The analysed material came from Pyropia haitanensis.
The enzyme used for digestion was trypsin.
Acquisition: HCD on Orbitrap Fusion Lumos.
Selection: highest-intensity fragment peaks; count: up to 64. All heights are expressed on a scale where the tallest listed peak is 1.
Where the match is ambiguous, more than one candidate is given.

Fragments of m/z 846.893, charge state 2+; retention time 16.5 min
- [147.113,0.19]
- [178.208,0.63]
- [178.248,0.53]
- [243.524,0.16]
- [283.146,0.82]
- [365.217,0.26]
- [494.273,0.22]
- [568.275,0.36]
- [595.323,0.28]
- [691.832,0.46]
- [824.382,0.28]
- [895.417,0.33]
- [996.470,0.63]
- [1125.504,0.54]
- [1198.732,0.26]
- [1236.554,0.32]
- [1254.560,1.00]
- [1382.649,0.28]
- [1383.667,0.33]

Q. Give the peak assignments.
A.
- 147.113: y1 +K
- 365.217: y3 +FA
- 824.382: y7
- 895.417: y8 +A
- 996.470: y9 +T
- 1125.504: y10 +E
- 1254.560: y11 +E
- 1382.649: y12 +K
- 691.832: y12^2
- 568.275: b4
- 1236.554: y11-18
- 283.146: a2

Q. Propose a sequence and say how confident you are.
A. FYKEETANDTEFAK
P(correct): 99%

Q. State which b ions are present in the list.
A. b4.

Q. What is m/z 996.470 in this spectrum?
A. The peak at m/z 996.470 is assigned to y9, which represents the last 9 residues (TANDTEFAK), charge 1+.

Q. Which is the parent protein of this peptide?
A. Uncharacterized protein (I4F81_012714, A0ACC3CK45, Pyropia yezoensis), residues 179 to 192 (not unique: other genes encoding it, 1).

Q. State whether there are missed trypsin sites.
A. It contains 1, located after K3.